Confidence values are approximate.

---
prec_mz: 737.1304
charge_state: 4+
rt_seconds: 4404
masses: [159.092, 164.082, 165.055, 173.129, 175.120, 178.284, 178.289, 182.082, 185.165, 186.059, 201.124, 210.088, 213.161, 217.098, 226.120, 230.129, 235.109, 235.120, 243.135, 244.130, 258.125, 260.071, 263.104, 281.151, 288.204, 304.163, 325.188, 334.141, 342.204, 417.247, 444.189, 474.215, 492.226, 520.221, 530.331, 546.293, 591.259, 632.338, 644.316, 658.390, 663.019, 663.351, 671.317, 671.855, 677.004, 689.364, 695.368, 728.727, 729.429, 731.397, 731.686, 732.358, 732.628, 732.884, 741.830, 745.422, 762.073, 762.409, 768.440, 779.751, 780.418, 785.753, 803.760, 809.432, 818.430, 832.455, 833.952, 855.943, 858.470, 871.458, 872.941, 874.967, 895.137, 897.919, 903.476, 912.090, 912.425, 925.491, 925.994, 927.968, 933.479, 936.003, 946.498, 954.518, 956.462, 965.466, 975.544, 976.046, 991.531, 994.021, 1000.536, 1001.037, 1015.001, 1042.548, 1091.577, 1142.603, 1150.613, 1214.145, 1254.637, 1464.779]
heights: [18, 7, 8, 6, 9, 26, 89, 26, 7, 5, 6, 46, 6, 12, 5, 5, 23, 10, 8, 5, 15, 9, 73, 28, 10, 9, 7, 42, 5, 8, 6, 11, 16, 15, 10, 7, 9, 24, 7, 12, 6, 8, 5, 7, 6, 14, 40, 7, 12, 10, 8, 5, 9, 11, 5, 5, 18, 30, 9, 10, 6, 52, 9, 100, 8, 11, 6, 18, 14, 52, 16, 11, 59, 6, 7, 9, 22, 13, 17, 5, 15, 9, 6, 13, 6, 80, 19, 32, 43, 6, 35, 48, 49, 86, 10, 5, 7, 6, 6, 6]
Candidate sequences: {"FDAWAATVPHTIGNPLYHWTHLELR": 0.99}
Modified residues: none; Monoisotopic mass: 2944.4773 Da; Precursor error: +5.2 ppm; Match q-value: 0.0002; Protein match: Uronate isomerase (uxaC, Q8XAI7); Taxon: Escherichia coli; Observed mass: 2944.492 Da; Order not fixed by the main ion series: T7-V8, G13-N14, P15-L16, T20-H21
What each peak is: 175.120 y1 +R; 288.204 y2 +L; 417.247 y3 +E; 530.331 y4 +L; 768.440 y6 +TH; 954.518 y7 +W; 1091.577 y8 +H; 546.293 y8^2+; 1254.637 y9 +Y; 1464.779 y11 +PL; 818.430 y13^2+ +GN; 874.967 y14^2+ +I; 925.491 y15^2+ +T; 994.021 y16^2+ +H; 663.019 y16^3+; 1042.548 y17^2+ +P; 695.368 y17^3+; 1142.603 y19^2+ +TV; 762.073 y19^3+; 785.753 y20^3+ +A; 809.432 y21^3+ +A; 871.458 y22^3+ +W; 895.137 y23^3+ +A; 933.479 y24^3+ +D; 263.104 b2 +FD; 334.141 b3 +A; 520.221 b4 +W; 591.259 b5 +A; 927.968 b17^2+; 732.358 b14-18^2+; 235.109 a2; 492.226 a4; 732.628 p-18^4+; 173.129 int. TV-28; 201.124 int. TV; 226.120 int. AAT-18; 230.129 int. AW-28; 235.120 int. PH; 243.135 int. LE; 244.130 int. AAT; 258.125 int. AW; 325.188 int. NPL; 444.189 int. DAWA; 159.092 Imm-W; 663.351 y16^3+ 13C; 732.884 p-18^4+ 13C; 762.409 y19^3+ 13C; 925.994 y15^2+ 13C

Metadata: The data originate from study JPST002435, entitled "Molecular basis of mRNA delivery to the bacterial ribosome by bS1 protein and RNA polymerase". Source organism: Escherichia coli. Recorded for this sample: fraction: peptide SEC fraction 8. The protease used was trypsin. For these measurements the instrument was Orbitrap Fusion Lumos and fragmentation was done by HCD.